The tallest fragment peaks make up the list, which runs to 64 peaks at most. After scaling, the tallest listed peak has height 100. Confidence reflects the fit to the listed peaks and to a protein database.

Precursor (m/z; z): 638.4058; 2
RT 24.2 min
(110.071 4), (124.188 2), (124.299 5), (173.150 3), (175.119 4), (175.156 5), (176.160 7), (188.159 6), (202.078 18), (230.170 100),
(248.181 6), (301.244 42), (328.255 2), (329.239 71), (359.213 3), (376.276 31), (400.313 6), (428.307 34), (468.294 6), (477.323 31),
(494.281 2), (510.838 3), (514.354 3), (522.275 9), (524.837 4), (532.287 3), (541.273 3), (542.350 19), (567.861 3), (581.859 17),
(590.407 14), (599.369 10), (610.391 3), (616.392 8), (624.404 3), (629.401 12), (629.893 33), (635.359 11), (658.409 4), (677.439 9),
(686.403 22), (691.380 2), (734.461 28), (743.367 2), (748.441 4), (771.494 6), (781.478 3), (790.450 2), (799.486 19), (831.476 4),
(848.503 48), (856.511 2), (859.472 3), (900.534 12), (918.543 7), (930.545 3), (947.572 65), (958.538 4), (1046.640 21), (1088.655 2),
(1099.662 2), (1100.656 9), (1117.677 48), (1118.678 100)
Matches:
* (+229.16)-VVNGSITK(+229.16): 99%
PTMs: a TMT 6/10/11-plex tag on the N-terminus and a TMT 6/10/11-plex tag on K8; Chemical formula: C51[13C]8H104N12[15N]2O16; Matched intensity: 64%; Backbone bonds with an ion: 7 of 7; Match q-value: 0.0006; Neutral mass: 1274.797 Da
Interpreted peaks: 230.17 [whole tag], 301.24 [a1], 329.24 [b1], 376.28 [y1], 400.31 [a2], 428.31 [b2], 477.32 [y2], 514.35 [a3], 542.35 [b3], 590.41 [y3], 599.37 [b4], 629.40 [p-H2O++], 629.89 [p-NH3++], 658.41 [a5], 677.44 [y4], 686.40 [b5], 734.46 [y5], 771.49 [a6], 781.48 [b6-H2O], 799.49 [b6], 831.48 [y6-NH3], 848.50 [y6], 900.53 [b7], 930.55 [y7-NH3], 947.57 [y7]

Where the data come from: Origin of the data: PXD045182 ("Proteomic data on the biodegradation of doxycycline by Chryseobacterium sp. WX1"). The origin of the sample is Chryseobacterium sp. P567. Experimental condition: strain: WX1; material: cells; time: 24 h; medium: doxycycline degradation medium. For digestion, trypsin was used. The fragmentation method was HCD, and the measurements were made on Orbitrap Exploris 480.